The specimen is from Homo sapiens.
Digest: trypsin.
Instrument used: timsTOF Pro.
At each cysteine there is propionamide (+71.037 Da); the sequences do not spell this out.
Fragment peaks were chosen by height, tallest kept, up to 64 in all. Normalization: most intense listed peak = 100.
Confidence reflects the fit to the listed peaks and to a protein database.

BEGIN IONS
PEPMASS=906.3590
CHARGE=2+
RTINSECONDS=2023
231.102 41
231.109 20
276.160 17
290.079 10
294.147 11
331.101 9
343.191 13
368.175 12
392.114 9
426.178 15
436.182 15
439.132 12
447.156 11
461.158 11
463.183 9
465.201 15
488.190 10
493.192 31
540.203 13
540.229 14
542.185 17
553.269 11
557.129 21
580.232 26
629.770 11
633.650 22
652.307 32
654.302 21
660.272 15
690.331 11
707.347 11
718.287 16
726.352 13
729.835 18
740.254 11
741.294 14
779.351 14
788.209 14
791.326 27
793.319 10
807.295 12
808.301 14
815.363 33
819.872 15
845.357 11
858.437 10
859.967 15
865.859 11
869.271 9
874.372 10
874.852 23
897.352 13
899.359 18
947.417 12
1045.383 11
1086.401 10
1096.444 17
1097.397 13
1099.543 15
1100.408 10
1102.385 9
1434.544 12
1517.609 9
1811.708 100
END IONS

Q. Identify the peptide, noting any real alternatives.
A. {"TEFDSCDQYSM[Oxidation]AAEK": 0.99}

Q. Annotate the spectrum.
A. b2 (231.102); y2 (276.160); a4 (465.201); b4 (493.192); b5 (580.232); y6 (652.307); y11^2 (660.272); y13^2 (791.326); y7 (815.363); p-64^2 (874.372); p-18^2 (897.352); y12 (1434.544)